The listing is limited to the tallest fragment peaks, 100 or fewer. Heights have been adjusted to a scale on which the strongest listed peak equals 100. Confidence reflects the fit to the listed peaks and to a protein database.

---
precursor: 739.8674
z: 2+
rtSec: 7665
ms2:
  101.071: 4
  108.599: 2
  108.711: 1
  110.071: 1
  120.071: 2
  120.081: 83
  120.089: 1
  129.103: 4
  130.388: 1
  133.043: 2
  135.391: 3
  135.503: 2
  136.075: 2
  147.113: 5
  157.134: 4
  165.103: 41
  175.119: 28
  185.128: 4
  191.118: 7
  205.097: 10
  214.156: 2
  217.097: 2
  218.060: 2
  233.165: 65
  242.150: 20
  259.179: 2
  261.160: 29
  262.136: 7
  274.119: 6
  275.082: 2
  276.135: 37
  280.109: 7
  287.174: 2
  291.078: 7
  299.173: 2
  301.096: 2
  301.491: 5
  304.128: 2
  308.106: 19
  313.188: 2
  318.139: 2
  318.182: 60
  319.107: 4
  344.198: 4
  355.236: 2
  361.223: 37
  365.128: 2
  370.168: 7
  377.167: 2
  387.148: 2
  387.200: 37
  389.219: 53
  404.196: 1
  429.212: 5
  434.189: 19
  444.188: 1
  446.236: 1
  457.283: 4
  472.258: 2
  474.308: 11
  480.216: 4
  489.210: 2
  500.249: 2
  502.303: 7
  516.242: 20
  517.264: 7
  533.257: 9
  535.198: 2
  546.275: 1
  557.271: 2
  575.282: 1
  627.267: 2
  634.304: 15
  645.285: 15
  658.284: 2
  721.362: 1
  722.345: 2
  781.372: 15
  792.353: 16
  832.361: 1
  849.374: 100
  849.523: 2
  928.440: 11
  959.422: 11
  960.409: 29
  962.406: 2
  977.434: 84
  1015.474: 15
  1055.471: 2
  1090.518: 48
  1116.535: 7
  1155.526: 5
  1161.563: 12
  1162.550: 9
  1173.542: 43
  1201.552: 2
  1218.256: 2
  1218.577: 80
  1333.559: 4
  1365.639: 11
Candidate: IFGAIQGFEEPDR (very strong)
Precursor error: +0.1 ppm; Intensity explained: 72%; Backbone bonds with an ion: 11 of 12; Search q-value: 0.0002; From protein: Transferrin receptor protein 1 (TFRC, Q90997); Protein positions: 402-414; Protein's organism: Gallus gallus; Observed mass: 1477.720 Da; Cleavage: one end was not made by the enzyme
Fragment annotation: y7 849.374 | y8 977.434 | F immonium 120.081 | y11 1218.577 | a2 233.165 | b3 318.182 | b4 389.219 | y9 1090.518 | y3 387.200 | internal FGA 276.135 | a4 361.223 | y8-NH3 960.409 | b2 261.160 | y1 175.119 | internal IQ 242.150 | y4 516.242 | y6 792.353 | y5 645.285 | y10 1161.563 | y8-H2O 959.422 | y12 1365.639 | a5 474.308 | internal FG 205.097 | b5 502.303 | y8-H2O 2+ 480.216 | Q immonium 101.071 | internal AI 185.128 | internal AI-CO 157.134 | y11-NH3 1201.552 | internal IQG 299.173 | internal IQ-CO 214.156 | internal AIQ 313.188

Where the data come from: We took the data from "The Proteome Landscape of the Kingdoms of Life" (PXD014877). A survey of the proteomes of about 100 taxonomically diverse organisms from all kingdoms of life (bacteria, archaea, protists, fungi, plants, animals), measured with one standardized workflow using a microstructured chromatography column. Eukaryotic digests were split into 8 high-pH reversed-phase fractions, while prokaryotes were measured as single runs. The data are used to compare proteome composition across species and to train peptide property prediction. Experimental condition: organism: Gallus gallus; fraction: high-pH fraction 7. Proteolytic enzyme: trypsin. Acquired on Q Exactive with HCD.